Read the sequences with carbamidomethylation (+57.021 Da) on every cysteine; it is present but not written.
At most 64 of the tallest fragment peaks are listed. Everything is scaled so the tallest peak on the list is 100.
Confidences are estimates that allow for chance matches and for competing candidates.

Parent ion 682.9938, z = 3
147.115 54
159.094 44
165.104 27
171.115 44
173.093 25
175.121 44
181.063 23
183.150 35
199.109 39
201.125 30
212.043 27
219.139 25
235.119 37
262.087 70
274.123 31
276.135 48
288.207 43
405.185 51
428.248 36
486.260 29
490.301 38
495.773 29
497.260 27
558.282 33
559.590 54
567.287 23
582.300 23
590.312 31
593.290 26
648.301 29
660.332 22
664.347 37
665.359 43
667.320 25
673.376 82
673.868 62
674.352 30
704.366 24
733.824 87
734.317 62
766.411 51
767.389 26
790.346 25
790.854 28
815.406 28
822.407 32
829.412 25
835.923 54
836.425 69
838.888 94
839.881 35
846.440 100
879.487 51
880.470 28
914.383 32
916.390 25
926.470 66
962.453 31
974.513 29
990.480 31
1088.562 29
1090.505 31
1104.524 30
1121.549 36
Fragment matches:
* 175.121 = y1+
* 648.301 = y5+
* 733.824 = y13++
* 838.888 = y15++
* 173.093 = b2+
Likeliest peptide: ATPTPLGGMTGFHMQTEDR (prob. 0.90)
Monoisotopic mass: 2045.9299 Da
Mass error: +14.5 ppm
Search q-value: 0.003
From protein: Splicing factor 3B subunit 1 (SF3B1, O75533)
Location: 433-451
Species: Homo sapiens
Measured neutral mass: 2045.960 Da
Stretches of unproven order: A1-T2, P3-T4, P5-L6, G7-M14, Q15-D18

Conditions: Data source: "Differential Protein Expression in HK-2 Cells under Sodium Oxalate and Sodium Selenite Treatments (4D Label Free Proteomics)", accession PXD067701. Sample from Homo sapiens. The protease here was trypsin. Instrument: Q Exactive, HCD.